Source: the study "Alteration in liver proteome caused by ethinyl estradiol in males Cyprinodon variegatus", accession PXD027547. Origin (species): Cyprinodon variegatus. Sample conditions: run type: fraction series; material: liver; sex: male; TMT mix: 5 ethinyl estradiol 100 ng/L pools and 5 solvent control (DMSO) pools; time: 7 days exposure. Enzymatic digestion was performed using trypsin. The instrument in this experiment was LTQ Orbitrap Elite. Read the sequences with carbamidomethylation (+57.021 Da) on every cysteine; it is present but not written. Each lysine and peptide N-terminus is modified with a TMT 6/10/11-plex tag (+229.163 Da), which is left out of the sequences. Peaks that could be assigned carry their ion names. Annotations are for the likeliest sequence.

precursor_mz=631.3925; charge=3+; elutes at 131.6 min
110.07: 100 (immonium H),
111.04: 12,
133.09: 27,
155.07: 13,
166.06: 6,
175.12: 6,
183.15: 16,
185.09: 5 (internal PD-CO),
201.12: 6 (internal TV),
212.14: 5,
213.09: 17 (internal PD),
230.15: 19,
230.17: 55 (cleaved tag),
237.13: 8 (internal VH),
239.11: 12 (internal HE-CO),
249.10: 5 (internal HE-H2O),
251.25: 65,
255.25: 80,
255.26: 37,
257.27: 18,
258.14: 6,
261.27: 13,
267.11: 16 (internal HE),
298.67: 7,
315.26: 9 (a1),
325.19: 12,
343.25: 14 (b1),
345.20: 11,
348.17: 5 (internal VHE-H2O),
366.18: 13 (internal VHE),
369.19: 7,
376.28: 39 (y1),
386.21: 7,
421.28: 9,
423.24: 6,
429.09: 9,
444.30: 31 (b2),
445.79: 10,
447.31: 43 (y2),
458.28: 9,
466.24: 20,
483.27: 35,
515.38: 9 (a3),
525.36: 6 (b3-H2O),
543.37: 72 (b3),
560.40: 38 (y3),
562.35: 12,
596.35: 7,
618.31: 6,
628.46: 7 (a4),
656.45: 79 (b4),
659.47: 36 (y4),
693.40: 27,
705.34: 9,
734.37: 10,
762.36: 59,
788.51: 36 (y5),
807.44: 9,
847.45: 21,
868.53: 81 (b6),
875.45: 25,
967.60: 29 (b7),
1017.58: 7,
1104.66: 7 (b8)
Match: ITVIPDVHEVIAK
Probability correct: 0.99
Molecular formula: C82[13C]8H152N18[15N]2O23 | Monoisotopic mass: 1891.1548 Da | Share of listed intensity explained: 54% | Cleavages seen: 11 of 12 | Protein: FAD synthase (A0A3Q2DK69) | Protein's organism: Cyprinodon variegatus | Measured neutral mass: 1891.156 Da | Residues whose order the peaks leave open: P5-D6